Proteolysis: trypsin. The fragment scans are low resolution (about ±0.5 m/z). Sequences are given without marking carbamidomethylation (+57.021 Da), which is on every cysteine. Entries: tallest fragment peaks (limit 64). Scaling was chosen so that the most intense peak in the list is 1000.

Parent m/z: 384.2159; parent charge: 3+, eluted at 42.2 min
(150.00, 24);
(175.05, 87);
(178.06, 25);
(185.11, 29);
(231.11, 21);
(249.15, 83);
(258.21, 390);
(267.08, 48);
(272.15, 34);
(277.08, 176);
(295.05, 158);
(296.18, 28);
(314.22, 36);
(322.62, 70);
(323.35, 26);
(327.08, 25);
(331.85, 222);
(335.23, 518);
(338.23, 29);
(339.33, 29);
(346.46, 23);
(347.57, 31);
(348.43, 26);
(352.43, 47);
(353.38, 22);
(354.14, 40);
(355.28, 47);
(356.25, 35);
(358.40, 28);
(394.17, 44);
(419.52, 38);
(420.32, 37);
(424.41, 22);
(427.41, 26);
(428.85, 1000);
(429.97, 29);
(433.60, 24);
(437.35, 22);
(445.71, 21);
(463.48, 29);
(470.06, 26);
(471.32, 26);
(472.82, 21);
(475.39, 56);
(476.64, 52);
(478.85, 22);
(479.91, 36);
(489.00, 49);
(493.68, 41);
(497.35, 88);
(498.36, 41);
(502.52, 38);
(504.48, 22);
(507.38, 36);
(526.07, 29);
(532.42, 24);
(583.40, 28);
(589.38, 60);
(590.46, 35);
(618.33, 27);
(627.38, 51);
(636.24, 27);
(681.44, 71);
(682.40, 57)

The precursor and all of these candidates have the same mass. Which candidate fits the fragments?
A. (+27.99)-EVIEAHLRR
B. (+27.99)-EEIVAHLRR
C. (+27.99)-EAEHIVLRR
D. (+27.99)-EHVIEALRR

Candidate D: (+27.99)-EHVIEALRR. Number of matched b and y ions: 5 for A, 5 for B, 6 for C and 11 for D.

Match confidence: 85%
Fragment annotation: [(175.05, "y(1)+"), (249.15, "y(4)-H2O++"), (258.21, "y(4)++"), (277.08, "b(2)-H2O+"), (295.05, "b(2)+"), (331.85, "y(8)+++"), (394.17, "b(3)+"), (428.85, "y(7)++"), (497.35, "y(8)++"), (636.24, "b(5)+")]